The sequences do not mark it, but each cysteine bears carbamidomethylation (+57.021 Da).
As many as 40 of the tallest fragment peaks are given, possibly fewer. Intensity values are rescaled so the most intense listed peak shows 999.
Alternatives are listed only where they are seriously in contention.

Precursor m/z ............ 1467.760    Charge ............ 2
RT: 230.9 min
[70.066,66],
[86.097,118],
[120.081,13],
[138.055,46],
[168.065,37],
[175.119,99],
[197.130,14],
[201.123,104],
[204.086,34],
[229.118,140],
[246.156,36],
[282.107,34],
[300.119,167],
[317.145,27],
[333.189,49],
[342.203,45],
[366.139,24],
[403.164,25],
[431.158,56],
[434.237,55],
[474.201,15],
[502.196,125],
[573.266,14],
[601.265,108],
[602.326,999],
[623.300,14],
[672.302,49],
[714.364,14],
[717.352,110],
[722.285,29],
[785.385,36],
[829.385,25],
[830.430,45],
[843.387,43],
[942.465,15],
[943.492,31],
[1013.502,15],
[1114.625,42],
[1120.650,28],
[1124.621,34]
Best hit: DLLPSDMAVALLEAQAGTGHIIDPATSAR via the M+1 peak
ID confidence: 90%
Protein: Plectin (PLEC, Q15149) | Location: 3184-3212 | Neutral mass: 2933.505 Da (M+1 peak) | Order not shown by the fragments: D1-L2, P4-A8, L11-I21, P24-A25
Annotation:
175.119  y1
246.156  y2
333.189  y3
434.237  y4
602.326  y6
717.352  y7
830.430  y8
229.118  b2
342.203  b3
843.387  b8
942.465  b9
1013.502  b10
623.300  b6-H2O
201.123  a2
282.107  PSD-H2O internal
300.119  PSD internal
431.158  PSDM internal
502.196  PSDMA internal
601.265  PSDMAV internal
70.066  P immonium
86.097  L/I immonium

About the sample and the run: The sample was prepared from Homo sapiens. Conditions of this sample: strain: U2OS; material: cells; method: SILAC labelling, Q Exactive. Cleaved with trypsin. Tandem mass spectra were obtained by HCD.